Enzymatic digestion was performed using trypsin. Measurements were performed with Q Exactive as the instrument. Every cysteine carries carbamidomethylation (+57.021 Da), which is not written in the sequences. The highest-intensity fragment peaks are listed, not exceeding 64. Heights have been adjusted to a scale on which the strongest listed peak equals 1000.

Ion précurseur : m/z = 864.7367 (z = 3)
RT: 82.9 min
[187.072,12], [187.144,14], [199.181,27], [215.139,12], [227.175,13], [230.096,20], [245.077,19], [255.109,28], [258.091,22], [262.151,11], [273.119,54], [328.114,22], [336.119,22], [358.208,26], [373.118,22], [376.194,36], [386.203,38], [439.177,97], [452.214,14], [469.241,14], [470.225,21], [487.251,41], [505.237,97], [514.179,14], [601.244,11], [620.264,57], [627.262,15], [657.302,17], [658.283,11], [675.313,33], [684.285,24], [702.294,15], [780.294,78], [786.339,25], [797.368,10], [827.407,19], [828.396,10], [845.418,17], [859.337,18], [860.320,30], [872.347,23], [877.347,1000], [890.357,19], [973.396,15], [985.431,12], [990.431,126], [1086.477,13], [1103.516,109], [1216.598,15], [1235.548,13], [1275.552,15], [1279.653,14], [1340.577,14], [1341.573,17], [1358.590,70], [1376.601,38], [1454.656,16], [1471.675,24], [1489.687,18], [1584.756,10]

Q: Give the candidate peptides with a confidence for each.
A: GTNLTGMGLGEDETILIPCDENSR
Posterior probability: 99%

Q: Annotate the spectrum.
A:
187.072: internal GE
187.144: internal LT-CO
199.181: internal IL-CO
215.139: internal LT
227.175: internal IL
230.096: internal PC-CO
245.077: internal ED
255.109: b3-H2O
258.091: internal PC
262.151: y2
273.119: b3
358.208: a4
373.118: internal PCD
376.194: y3
386.203: b4
439.177: y7++
469.241: b5-H2O
470.225: b5-NH3
487.251: b5
505.237: y4
620.264: y5
657.302: b7-H2O
658.283: b7-NH3
675.313: b7
780.294: y6
827.407: b9-H2O
828.396: b9-NH3
845.418: b9
859.337: y7-H2O
860.320: y7-NH3
877.347: y7
973.396: y8-NH3
990.431: y8
1103.516: y9
1216.598: y10
1275.552: b13
1358.590: b14-H2O
1376.601: b14
1471.675: b15-H2O
1489.687: b15
1584.756: b16-H2O

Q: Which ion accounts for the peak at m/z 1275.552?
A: The peak at m/z 1275.552 is b13: the first 13 residues (GTNLTGMGLGEDE), charge 1+.

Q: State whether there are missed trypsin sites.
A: No missed sites.

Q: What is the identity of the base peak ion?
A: The signal at m/z 877.347 is annotated y7: the last 7 residues (PCDENSR), charge 1+.